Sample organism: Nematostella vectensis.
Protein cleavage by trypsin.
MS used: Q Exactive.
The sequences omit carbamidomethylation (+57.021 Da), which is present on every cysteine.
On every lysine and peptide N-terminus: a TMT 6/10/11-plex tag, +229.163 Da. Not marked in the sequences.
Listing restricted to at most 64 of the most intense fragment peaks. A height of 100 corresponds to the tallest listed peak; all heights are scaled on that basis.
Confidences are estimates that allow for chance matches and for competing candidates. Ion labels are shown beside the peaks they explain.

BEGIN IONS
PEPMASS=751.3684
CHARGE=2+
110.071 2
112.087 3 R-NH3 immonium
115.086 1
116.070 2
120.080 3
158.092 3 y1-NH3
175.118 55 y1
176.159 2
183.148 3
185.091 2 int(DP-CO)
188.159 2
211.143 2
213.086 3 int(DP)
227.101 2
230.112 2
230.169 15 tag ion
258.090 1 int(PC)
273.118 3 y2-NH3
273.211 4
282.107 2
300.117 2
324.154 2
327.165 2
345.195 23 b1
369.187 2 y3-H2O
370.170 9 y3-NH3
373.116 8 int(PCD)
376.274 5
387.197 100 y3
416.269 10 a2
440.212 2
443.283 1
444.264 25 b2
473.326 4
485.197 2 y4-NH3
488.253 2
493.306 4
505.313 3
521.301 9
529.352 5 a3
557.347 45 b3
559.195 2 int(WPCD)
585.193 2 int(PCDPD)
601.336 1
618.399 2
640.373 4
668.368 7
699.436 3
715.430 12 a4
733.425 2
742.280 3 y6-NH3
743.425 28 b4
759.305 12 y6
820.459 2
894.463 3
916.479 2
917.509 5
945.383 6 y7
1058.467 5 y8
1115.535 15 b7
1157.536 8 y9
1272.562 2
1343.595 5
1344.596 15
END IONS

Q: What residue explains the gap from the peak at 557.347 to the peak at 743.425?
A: The separation is 186.078, consistent with tryptophan (W) at residue mass 186.079.

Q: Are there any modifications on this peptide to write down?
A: No modifications to list.

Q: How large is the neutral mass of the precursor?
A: A neutral mass of 1500.722 Da follows from (m/z − 1.00728) × 2.

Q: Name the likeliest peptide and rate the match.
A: DVLWPCDPDR
P(correct): 99%

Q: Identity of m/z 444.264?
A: The peak at m/z 444.264 is assigned to b2, which represents the first 2 residues (DV), charge 1+.

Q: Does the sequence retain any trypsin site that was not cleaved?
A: The peptide contains none.

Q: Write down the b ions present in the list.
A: b1, b2, b3, b4 and b7.

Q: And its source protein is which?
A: phosphoenolpyruvate carboxykinase (GTP) (NEMVEDRAFT_v1g103590, A7S418), residues 203 to 212.